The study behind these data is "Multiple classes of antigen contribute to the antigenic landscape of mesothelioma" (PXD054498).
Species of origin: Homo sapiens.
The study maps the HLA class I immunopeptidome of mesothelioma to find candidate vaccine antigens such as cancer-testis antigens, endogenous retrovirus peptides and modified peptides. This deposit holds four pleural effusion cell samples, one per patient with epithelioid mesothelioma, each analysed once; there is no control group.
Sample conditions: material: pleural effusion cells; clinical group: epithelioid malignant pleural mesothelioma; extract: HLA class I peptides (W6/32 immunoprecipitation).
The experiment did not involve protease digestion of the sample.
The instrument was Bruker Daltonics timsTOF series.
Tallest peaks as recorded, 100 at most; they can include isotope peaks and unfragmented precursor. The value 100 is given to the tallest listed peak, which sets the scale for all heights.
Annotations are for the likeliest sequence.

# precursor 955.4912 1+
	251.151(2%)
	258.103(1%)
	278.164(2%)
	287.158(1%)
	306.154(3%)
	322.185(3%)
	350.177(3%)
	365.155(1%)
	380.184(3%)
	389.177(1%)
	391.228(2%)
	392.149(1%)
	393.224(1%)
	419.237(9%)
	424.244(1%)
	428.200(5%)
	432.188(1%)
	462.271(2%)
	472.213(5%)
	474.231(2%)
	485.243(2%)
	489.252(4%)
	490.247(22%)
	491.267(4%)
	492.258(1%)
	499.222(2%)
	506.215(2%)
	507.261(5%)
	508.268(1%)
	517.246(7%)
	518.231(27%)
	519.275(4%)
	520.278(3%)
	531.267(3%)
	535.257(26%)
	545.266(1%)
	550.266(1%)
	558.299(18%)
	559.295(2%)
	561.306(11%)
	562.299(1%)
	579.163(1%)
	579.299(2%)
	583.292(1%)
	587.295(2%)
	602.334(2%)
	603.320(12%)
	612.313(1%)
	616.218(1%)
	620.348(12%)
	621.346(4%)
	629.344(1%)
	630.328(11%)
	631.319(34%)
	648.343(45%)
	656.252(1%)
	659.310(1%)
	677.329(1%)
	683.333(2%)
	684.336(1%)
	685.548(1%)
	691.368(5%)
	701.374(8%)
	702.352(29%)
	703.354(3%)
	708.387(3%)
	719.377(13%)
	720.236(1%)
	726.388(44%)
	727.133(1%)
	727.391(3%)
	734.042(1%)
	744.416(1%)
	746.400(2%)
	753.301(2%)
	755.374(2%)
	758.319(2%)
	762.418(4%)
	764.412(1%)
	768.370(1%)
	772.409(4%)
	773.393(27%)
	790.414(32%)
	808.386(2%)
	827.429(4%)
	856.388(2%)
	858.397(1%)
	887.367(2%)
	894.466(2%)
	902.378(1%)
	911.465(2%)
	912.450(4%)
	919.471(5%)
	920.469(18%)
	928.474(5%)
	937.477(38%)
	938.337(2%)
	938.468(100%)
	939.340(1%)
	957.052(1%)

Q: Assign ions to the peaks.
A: y5 at 558.299, y7 +PA at 726.388, y8 +T at 827.429, b5 at 535.257, b6 +I at 648.343, b7 +A at 719.377, b8 +A at 790.414, b5-H2O at 517.246, b5-NH3 at 518.231, b6-H2O at 630.328, b6-NH3 at 631.319, b7-H2O at 701.374, b7-NH3 at 702.352, b8-H2O at 772.409, b8-NH3 at 773.393, a5 at 507.261, a6 at 620.348, a8 at 762.418, precursor-H2O at 937.477, precursor-NH3 at 938.468, internal-HI at 251.151, internal-PAH at 306.154, internal-AHI at 322.185, internal-AHIA at 393.224, internal-PAHI at 419.237, internal-PAHIAA at 561.306, a5 iso1 at 508.268, y5 iso1 at 559.295, a6 iso1 at 621.346, b7-NH3 iso1 at 703.354, y7 iso1 at 727.391

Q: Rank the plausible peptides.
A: QTPAHIAAF (very strong)

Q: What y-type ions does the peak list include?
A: y5, y7 and y8.

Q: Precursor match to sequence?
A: The theoretical m/z is 955.4996, which gives an error of -8.8 ppm.